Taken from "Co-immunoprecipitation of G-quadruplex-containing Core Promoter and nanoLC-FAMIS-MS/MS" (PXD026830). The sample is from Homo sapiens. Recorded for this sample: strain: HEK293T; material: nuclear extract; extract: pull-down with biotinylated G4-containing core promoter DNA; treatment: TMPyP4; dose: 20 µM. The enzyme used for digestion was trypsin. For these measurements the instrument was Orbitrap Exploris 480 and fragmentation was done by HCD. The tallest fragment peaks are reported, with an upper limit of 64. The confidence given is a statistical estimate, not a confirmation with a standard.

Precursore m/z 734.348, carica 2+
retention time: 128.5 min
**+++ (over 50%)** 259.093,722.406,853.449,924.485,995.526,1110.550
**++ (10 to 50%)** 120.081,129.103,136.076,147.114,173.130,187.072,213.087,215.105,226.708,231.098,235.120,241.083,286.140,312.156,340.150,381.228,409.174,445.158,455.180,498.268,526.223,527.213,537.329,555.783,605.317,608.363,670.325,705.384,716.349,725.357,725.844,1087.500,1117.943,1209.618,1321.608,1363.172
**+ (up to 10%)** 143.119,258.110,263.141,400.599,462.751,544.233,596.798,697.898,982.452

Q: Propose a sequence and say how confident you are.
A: EEVDAAMNARPHK
Estimated confidence: 90%

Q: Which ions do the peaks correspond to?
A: {"147.114": "y1 +K", "381.228": "y3 +PH", "537.329": "y4 +R", "608.363": "y5 +A", "722.406": "y6 +N", "853.449": "y7 +M", "924.485": "y8 +A", "462.751": "y8++", "995.526": "y9 +A", "498.268": "y9++", "1110.550": "y10 +D", "555.783": "y10++", "1209.618": "y11 +V", "605.317": "y11++", "259.093": "b2 +EE", "544.233": "b5 +VDA", "1087.500": "b10", "1321.608": "b12 +PH", "129.103": "y1-H2O", "705.384": "y6-NH3", "596.798": "y11-NH3++", "241.083": "b2-H2O", "340.150": "b3-H2O", "455.180": "b4-H2O", "526.223": "b5-H2O", "231.098": "a2", "725.357": "prec-H2O++", "725.844": "prec-NH3++", "187.072": "internal DA", "215.105": "internal VD", "235.120": "internal PH", "258.110": "internal DAA", "286.140": "internal VDA"}

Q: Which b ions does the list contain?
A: b2, b5, b10 and b12.

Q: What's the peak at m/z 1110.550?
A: The peak at m/z 1110.550 comes from y10, that is, the last 10 residues (DAAMNARPHK), charge 1+.

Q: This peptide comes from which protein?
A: Heterogeneous nuclear ribonucleoprotein A1 (HNRNPA1, P09651), residues 66 to 78; number of other genes with the same peptide: 1.